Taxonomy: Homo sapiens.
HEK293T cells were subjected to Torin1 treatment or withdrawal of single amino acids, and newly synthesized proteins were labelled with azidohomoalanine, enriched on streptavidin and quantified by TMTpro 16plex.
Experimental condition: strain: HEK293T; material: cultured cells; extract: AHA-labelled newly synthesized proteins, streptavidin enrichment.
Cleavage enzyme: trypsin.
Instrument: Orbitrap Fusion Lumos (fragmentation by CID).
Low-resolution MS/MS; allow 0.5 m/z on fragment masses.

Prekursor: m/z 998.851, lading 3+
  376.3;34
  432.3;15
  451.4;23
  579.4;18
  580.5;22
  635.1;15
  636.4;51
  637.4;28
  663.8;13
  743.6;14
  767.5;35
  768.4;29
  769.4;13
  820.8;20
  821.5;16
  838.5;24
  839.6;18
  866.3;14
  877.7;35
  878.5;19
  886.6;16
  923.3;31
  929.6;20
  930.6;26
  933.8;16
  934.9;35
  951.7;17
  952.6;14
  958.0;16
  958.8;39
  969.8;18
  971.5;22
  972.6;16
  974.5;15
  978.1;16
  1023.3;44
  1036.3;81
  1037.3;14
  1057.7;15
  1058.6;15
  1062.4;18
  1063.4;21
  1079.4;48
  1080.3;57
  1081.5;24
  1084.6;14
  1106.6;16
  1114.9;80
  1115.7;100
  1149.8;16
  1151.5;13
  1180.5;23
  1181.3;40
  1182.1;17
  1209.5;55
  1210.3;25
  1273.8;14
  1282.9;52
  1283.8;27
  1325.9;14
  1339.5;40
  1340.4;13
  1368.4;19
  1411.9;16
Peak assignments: 432.3: y4; 579.4: y5; 636.4: y6; 767.5: y7; 838.5: y8; 1151.5: y11; 376.3: b1; 930.6: b7; 1058.6: b8; 866.3: b14^2; 958.0: b16^2; 1079.4: b18^2; 1114.9: b19^2; 1180.5: b20^2; 821.5: y8-17
Sequence: [+304.2071]-APGTVLSQEEVEGELAELAMGFLGSR (prob. 0.99)
Modifications: a TMTpro tag on the N-terminus
Chemical formula: C124[13C]7H213N31[15N]2O44S
Matched intensity: 25%
Bonds covered: 11 of 25
Source protein: Protein phosphatase 1F (PPM1F, P49593)
Protein positions: 44-69
Species: Homo sapiens
Precursor neutral mass: 2993.531 Da
Order taken from the database: P2-S7, E9-E14, E17-L18, L23-R26